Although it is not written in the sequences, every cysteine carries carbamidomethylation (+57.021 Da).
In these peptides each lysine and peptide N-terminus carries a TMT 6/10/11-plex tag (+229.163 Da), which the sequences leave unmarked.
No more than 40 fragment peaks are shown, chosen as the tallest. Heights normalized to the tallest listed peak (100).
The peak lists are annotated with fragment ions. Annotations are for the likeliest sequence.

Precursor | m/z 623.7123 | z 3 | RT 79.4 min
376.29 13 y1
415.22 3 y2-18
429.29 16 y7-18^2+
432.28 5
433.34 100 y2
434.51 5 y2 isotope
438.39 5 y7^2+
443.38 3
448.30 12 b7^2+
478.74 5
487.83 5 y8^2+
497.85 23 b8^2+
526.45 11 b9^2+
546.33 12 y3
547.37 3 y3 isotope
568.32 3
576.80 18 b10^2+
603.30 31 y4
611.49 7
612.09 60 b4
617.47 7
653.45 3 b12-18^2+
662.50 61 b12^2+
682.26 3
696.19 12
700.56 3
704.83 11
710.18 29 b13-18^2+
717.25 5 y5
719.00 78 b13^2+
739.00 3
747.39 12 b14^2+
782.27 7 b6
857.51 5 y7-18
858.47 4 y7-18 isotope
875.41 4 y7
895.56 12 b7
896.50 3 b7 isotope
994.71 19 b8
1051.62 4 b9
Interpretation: PGEVLGLVGTNGIGK (very strong)
Intensity explained: 90%; Neutral mass: 1868.115 Da; Residues the ladder does not order: P1-V4, L5-G6

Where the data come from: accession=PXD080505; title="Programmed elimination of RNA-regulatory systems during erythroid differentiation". Species listed for the study: Homo sapiens and Mus musculus. Experimental condition: material: sorted blood reticulocytes; method: TMT multiplexed, SPS-MS3 with FAIMS; fraction: BPRP fraction 04. Protease used: trypsin. Fragmentation used: CID. Expect fragment mass errors of up to 0.5 m/z.